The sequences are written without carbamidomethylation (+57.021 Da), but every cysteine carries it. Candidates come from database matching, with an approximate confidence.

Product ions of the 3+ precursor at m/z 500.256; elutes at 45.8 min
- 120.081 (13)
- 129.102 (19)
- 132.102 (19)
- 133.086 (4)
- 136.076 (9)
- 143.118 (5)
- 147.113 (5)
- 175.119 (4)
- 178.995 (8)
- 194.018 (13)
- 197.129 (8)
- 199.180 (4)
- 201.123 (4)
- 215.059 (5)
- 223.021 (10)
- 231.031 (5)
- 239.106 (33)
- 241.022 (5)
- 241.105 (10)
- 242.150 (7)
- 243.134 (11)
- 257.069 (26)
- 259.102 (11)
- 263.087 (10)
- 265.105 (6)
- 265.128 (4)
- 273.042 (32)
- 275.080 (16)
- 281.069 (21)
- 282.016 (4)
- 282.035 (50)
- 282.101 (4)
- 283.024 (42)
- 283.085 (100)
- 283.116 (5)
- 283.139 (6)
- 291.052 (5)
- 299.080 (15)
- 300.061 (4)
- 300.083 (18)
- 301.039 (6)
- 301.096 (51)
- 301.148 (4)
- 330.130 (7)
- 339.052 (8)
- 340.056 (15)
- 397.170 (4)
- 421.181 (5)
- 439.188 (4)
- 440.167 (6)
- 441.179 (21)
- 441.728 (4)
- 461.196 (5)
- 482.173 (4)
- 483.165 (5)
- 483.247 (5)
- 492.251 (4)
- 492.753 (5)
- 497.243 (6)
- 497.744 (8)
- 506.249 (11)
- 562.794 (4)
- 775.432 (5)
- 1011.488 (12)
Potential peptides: {"KPLFHGDSEIDQL": 0.80}
Neutral mass: 1497.746 Da
Annotation:
* 120.081 = F immonium
* 132.102 = y1
* 242.150 = y2-H2O
* 243.134 = y2-NH3
* 441.728 = b8++
* 497.243 = b9-H2O++
* 497.744 = b9-H2O++ 13C
* 506.249 = b9++
* 562.794 = b10++
* 1011.488 = b9

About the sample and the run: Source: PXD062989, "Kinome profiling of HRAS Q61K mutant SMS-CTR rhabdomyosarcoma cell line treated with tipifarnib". The analysed material came from Homo sapiens. Recorded for this sample: strain: SMS-CTR; material: rhabdomyosarcoma cell line; genotype: HRAS Q61K mutant; extract: multiplexed kinase inhibitor bead enrichment. Proteolytic enzyme: trypsin. Instrument used: Q Exactive HF. Fragmentation used: HCD.